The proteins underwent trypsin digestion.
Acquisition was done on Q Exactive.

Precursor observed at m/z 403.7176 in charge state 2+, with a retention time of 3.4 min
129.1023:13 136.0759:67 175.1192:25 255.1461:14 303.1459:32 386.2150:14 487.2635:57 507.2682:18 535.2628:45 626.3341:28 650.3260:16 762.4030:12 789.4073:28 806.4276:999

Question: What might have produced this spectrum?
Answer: YRTGGPR
Confidence: 99%
Other candidates: n/a

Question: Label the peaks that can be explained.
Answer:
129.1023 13 ?
136.0759 67 imm(Y)
175.1192 25 y1
255.1461 14 y2-NH3
303.1459 32 b2-NH3
386.2150 14 y4
487.2635 57 y5
507.2682 18 a5
535.2628 45 b5
626.3341 28 y6-NH3
650.3260 16 ?
762.4030 12 ?
789.4073 28 ?
806.4276 999 precursor

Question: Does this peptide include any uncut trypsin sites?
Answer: Count: 1. Location: after R2.

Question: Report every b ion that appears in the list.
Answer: b5.